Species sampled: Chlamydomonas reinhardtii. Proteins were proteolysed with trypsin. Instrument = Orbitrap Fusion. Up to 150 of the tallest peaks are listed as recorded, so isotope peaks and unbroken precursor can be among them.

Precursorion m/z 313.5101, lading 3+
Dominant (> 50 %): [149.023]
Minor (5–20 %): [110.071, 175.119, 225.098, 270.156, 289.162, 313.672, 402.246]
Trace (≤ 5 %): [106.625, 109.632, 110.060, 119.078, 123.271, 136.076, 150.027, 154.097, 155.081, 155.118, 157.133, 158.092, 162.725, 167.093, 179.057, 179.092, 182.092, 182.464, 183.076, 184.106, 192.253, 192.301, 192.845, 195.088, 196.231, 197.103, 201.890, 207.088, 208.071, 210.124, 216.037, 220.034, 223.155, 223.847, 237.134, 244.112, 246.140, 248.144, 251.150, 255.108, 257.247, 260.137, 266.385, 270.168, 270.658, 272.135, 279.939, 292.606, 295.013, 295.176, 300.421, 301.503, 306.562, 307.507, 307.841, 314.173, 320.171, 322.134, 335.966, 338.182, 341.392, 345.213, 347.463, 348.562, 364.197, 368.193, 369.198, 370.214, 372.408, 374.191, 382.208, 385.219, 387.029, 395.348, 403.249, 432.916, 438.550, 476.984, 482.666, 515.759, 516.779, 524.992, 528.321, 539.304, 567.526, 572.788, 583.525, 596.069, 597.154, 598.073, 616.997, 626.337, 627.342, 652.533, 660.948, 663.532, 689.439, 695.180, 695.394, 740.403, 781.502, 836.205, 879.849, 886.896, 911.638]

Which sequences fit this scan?
QALSHLNR, probability 0.99

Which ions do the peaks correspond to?
m/z 402.246: y3
m/z 270.156: y4(2+)
m/z 110.071: imm. H
m/z 289.162: y2
m/z 175.119: y1
m/z 626.337: y5
m/z 270.658: y4(2+) M+1
m/z 539.304: y4
m/z 182.092: b2-18
m/z 307.507: precursor-18(3+)
m/z 403.249: y3 M+1
m/z 272.135: y2-17
m/z 338.182: internal LSH
m/z 385.219: y3-17
m/z 370.214: y6(2+)
m/z 295.176: b3-18
m/z 382.208: b4-18
m/z 183.076: b2-17
m/z 320.171: internal LSH-18
m/z 627.342: y5 M+1
m/z 260.137: b5-18(2+)
m/z 307.841: precursor-18(3+) M+1
m/z 374.191: b7-17(2+)
m/z 158.092: y1-17

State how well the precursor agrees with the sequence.
-0.9 ppm, based on a calculated m/z of 313.5104.

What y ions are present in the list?
y1, y2, y3, y4, y5 and y6.

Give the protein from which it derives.
Acetolactate synthase (ALS, O49229), residues 418 to 425 (not unique: other genes encoding it, 1).